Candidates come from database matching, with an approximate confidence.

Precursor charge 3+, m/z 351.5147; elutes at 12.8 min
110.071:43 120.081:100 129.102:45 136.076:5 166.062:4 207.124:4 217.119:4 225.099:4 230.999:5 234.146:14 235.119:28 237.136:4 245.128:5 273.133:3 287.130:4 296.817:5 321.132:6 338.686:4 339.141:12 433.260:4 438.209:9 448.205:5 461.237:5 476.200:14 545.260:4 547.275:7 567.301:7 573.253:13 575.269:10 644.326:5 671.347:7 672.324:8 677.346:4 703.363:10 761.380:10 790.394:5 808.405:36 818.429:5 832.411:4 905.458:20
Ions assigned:
120.081 → imm. F
110.071 → imm. H
808.405 → y7
235.119 → int(PH)
905.458 → y8
476.200 → int(HSNH)
234.146 → y2
573.253 → int(PHSNH)
339.141 → int(HSN)
438.209 → int(SNHV)
672.324 → int(PHSNHV)
671.347 → y6
321.132 → int(HSN-H2O)
790.394 → y7-H2O
245.128 → b2
207.124 → int(PH-CO)
225.099 → int(HS)
217.119 → y2-NH3
237.136 → int(HV)
Candidate: FPHSNHVKS - secure
Chemical formula: C47H69N15O13 | Calculated mass: 1051.5199 Da | Precursor error: +2.2 ppm | Intensity explained: 69% | Cleavages seen: 4 of 8 | Precursor neutral mass: 1051.522 Da | Order taken from the database: S4-V7, K8-S9

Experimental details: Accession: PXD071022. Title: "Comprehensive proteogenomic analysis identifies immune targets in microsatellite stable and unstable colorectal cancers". Sample origin: Homo sapiens. Was there a digestion step? No, the peptides were measured without protease treatment. Analysis was carried out on Orbitrap Ascend.